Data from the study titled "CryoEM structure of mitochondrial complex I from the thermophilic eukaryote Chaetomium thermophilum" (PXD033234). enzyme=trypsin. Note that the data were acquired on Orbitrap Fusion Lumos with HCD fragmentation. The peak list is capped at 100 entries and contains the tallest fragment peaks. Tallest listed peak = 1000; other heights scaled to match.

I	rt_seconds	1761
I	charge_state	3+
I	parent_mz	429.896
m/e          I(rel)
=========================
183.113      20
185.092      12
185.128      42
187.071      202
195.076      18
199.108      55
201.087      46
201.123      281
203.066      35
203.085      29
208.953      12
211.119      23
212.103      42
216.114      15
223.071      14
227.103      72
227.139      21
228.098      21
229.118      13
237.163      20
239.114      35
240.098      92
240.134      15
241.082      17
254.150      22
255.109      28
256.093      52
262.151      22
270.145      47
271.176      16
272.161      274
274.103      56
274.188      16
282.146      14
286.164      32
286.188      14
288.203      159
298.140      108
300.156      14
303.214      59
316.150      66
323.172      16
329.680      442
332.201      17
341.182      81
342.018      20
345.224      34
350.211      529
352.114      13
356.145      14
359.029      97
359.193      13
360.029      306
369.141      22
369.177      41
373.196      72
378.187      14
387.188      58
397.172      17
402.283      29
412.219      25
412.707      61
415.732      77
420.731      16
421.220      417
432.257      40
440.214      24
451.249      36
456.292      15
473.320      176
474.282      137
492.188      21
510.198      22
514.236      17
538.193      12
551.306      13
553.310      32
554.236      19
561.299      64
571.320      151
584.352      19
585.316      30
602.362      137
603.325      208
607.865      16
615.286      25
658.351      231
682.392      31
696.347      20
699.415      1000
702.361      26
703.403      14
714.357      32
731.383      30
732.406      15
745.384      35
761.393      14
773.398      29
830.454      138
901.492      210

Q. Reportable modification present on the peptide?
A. No.

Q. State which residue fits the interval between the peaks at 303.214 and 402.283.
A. The match is valine (V): gap 99.069, residue mass 99.068.

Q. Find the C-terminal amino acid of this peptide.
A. It is lysine (K).

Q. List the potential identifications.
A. {"ADSLAMPEAVRK": "almost certain, 99%"}

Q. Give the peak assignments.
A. 187.071 b2, 237.163 y4^2, 254.150 int(SLA-H2O), 256.093 b3-H2O, 272.161 int(SLA), 274.103 b3, 282.146 int(EAV-H2O), 286.188 y2-NH3, 298.140 int(PEA), 300.156 int(EAV), 303.214 y2, 316.150 int(DSL), 350.211 y6^2, 359.193 a4, 369.177 b4-H2O, 387.188 b4, 402.283 y3, 415.732 y7^2, 440.214 b5-H2O, 451.249 y8^2, 456.292 y4-NH3, 473.320 y4, 551.306 y10^2, 553.310 int(PEAVR), 584.352 y5-H2O, 602.362 y5, 682.392 y6-NH3, 699.415 y6, 830.454 y7, 901.492 y8

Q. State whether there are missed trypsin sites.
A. Yes, 1: after R11.